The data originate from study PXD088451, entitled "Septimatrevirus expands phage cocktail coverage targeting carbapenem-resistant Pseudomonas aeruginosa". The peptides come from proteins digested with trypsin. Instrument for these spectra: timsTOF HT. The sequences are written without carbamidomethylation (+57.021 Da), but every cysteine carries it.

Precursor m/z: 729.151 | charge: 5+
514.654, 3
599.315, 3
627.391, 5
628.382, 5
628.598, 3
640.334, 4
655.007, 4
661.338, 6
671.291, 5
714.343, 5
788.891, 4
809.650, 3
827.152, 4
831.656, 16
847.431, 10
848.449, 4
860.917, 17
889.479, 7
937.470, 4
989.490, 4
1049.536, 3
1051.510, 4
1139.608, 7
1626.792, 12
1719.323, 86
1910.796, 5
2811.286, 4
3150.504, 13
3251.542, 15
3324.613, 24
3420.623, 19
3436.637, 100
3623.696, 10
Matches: {"GFNATGEHETISYHEELESIQ[+0.9840]EHIFDPLLER": "40%", "GFNATGEHETISYHEELESIQEHIFDPLLER with an M+1 precursor": "5%", "GFN[+0.9840]ATGEHETISYHEELESIQEHIFDPLLER": "5%"}
Observed mass: 3640.719 Da
Peak annotations for the first candidate: 627.391 (y5), 889.479 (y7), 1139.608 (y9), 1049.536 (y17(2+)), 1626.792 (y27(2+)), 1719.323 (y29(2+)), 3420.623 (y29-NH3)